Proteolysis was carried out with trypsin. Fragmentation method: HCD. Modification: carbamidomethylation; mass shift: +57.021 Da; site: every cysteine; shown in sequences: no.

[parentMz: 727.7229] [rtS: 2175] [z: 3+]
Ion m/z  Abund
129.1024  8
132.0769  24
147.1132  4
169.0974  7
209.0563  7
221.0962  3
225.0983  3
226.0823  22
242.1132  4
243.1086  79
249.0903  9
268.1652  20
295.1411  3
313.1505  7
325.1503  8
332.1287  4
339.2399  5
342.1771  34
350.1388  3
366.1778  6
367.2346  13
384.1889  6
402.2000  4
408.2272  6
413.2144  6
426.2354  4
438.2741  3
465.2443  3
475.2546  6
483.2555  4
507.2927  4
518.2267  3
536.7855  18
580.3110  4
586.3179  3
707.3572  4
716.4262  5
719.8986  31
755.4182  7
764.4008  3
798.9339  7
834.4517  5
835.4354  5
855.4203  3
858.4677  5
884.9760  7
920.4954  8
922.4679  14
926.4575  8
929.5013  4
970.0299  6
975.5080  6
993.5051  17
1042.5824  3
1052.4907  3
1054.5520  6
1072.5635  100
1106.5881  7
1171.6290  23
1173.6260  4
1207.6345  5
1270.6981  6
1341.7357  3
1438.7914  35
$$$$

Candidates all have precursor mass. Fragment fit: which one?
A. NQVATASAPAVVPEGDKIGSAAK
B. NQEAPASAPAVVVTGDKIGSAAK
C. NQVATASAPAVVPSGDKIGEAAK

Choose C, NQVATASAPAVVPSGDKIGEAAK.

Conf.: 99%
Fragment annotation: 129.1024 y1-H2O+; 147.1132 y1+; 169.0974 int. AP; 225.0983 b2-H2O+; 226.0823 b2-NH3+; 242.1132 int. PSG; 243.1086 b2+; 268.1652 int. PAV; 325.1503 b3-NH3+; 342.1771 b3+; 367.2346 int. PAVV; 413.2144 b4+; 475.2546 y5+; 536.7855 y11++; 586.3179 y12++; 716.4262 y7+; 719.8986 y15++; 755.4182 y16++; 798.9339 y17++; 834.4517 y18++; 884.9760 y19++; 920.4954 y20++; 970.0299 y21++; 975.5080 y10+; 993.5051 b11-NH3+; 1054.5520 y11-H2O+; 1072.5635 y11+; 1171.6290 y12+; 1270.6981 y13+; 1341.7357 y14+; 1438.7914 y15+